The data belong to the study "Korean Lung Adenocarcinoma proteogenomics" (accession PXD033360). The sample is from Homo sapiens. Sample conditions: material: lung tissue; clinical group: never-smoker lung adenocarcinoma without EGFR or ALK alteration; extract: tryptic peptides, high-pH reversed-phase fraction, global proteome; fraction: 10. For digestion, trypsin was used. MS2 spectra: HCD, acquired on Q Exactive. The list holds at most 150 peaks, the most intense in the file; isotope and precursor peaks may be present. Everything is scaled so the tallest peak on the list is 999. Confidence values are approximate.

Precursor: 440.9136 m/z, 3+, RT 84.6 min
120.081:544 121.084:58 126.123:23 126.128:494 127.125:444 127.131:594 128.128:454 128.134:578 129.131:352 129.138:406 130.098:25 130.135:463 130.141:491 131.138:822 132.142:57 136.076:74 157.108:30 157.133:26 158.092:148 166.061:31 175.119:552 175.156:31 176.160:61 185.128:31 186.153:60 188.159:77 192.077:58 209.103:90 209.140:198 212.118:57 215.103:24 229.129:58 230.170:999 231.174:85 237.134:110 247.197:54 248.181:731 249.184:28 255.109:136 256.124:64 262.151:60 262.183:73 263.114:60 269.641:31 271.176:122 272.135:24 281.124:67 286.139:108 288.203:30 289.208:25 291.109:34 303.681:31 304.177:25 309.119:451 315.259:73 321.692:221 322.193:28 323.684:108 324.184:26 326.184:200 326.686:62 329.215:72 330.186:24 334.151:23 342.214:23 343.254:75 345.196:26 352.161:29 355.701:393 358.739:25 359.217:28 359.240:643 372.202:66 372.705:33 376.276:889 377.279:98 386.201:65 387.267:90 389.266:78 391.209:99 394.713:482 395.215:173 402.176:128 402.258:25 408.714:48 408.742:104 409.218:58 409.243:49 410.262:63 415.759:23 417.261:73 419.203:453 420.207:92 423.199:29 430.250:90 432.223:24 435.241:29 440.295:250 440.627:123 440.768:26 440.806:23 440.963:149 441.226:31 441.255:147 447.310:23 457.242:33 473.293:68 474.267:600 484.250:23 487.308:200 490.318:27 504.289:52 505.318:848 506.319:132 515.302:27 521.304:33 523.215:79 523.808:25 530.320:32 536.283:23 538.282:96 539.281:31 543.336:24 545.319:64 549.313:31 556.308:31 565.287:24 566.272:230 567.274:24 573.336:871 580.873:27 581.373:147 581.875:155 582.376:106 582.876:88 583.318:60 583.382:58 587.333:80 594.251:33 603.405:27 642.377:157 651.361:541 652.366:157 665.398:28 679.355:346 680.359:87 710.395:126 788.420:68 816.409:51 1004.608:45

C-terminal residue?
Residue: lysine (K).

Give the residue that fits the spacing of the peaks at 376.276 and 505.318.
The residue mass of glutamate (E) is 129.043, which matches the gap of 129.042.

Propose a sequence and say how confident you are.
FDRFLHEK(tmt) (0.99)

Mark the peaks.
Imm-F (120.081), Imm-F iso1 (121.084), reporter ion (126.123), reporter ion (126.128), reporter ion (127.125), reporter ion (127.131), reporter ion (128.128), reporter ion (128.134), reporter ion (129.131), reporter ion (129.138), reporter ion (130.135), reporter ion (130.141), reporter ion (131.138), reporter ion iso1 (132.142), cleaved tag (230.170), cleaved tag iso1 (231.174), y3²⁺ (321.692), y3²⁺ iso1 (322.193), y1 (376.276), y1 iso1 (377.279), a3 (391.209), b3-NH3 (402.176), b6²⁺ (408.714), RFL internal (417.261), b3 (419.203), b3 iso1 (420.207), p-NH3³⁺ (435.241), y2-H2O (487.308), y2 (505.318), y2 iso1 (506.319), y6-NH3²⁺ (521.304), b4 (566.272), b4 iso1 (567.274), y7²⁺ (587.333), y3 (642.377), a5 (651.361), a5 iso1 (652.366), b5 (679.355), b5 iso1 (680.359), a6 (788.420), b6 (816.409)

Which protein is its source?
Receptor expression-enhancing protein 5 (REEP5, Q00765), residues 9 to 16.

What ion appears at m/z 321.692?
The signal at m/z 321.692 is annotated y3²⁺: the last 3 residues (HEK), charge 2+.

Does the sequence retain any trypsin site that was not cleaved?
Count: 1. Location: after R3.